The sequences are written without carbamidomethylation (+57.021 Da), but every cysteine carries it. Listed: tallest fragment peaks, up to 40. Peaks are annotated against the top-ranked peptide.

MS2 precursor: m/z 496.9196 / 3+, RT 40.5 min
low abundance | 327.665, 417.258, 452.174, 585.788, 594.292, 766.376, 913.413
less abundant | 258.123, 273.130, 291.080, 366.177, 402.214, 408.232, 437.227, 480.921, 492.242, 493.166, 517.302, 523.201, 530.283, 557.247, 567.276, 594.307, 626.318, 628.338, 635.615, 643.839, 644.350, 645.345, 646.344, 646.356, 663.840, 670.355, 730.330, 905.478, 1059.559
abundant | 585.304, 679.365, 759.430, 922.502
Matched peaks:
517.302,y4
530.283,y8^2
567.276,b5
585.304,y9-H2O^2
585.788,y9-NH3^2
594.307,y9^2
628.338,y5-H2O
643.839,y10^2
646.356,y5
670.355,y11-H2O^2
679.365,y11^2
730.330,b6
759.430,y6
905.478,y7-NH3
922.502,y7
1059.559,y8
Proposed peptide: MAVQHYIETLQR
Reliability: 99%
Chemical formula: C65H105N19O19S; Theoretical neutral mass: 1487.7555 Da; Share of listed intensity explained: 61%; Bond coverage: 8 of 11; Protein's organism: Homo sapiens; Order not shown by the fragments: T9-R12

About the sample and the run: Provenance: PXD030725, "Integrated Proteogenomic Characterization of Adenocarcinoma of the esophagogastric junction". The biological source of the sample is Homo sapiens. Conditions of this sample: material: esophagogastric junction tissue. Peptides were generated by digestion with trypsin. The instrument in this experiment was autoflex.